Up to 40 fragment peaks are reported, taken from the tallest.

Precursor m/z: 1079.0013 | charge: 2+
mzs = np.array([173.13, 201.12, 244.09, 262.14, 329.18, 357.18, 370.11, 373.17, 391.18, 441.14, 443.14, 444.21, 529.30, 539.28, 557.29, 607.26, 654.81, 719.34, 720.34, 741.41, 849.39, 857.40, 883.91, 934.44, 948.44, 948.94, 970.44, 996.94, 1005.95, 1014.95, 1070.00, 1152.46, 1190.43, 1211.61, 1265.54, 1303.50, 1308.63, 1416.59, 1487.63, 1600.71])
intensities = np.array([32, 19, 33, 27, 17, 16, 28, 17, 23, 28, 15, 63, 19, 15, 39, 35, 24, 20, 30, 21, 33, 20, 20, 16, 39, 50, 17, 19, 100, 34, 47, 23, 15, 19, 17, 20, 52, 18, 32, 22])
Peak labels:
262.14: y2
391.18: y3
607.26: y5
720.34: y6
849.39: y7
1190.43: y10
1303.50: y11
1416.59: y12
1487.63: y13
1600.71: y14
857.40: y15++
201.12: b2
329.18: b3
444.21: b4
557.29: b5
741.41: b7
1308.63: b12
373.17: y3-H2O
970.44: y17-NH3++
539.28: b5-H2O
173.13: a2
529.30: a5
1070.00: precursor-H2O++
244.09: internal QD
357.18: internal LQD
Ranked matches: {"SLQDIIAILGMDELSEEDK and a calcium ion in place of two protons (+37.947 Da), position not fixed by the fragments": 0.90}

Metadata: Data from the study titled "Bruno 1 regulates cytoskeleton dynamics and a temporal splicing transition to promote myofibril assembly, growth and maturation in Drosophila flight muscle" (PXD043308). Species of origin: Drosophila melanogaster. Experimental condition: material: flight muscle. Proteins were cut into peptides with trypsin. Fragmentation was carried out by HCD, with Q Exactive HF as the instrument.